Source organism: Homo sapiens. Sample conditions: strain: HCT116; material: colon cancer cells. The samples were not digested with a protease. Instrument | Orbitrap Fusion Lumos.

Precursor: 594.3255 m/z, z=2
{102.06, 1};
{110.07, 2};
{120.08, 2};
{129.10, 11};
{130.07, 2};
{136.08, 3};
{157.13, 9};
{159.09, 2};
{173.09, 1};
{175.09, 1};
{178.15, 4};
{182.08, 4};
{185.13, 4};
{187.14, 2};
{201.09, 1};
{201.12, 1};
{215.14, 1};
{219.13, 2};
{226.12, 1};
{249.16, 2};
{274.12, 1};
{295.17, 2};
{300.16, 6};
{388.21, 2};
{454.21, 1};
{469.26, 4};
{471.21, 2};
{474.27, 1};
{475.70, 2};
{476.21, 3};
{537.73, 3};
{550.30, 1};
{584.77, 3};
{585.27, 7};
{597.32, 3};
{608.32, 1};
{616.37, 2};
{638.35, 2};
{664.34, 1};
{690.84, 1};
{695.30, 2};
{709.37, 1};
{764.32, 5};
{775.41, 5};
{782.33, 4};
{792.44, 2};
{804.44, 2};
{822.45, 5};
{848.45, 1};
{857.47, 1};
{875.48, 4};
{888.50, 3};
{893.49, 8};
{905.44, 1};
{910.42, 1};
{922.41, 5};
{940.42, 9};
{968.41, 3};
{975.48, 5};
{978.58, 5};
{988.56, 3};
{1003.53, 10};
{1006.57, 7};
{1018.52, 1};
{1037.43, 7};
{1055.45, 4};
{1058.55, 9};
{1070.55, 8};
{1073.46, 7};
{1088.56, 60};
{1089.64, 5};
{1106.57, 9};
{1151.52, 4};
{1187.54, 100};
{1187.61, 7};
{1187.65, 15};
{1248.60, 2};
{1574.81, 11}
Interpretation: AIDIHNKTLY (firm)
Chemical formula: C54H86N14O16
Theoretical neutral mass: 1186.6346 Da
Precursor mass error: +1.5 ppm
Share of listed intensity explained: 22%
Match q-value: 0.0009
From protein: Ergosterol biosynthetic protein 28 homolog (ERG28, Q9UKR5)
Residues whose order the peaks leave open: A1-I2
What each peak is: y1 182.08, y2 295.17, y5 638.35, y6 775.41, y6++ 388.21, y7 888.50, y8 1003.53, b2 185.13, b3 300.16, b5 550.30, b6 664.34, b7 792.44, b8 893.49, b9 1006.57, b8-H2O 875.48, b9-H2O 988.56, a2 157.13, a9 978.58, precursor 1187.65, H immonium 110.07, Y immonium 136.08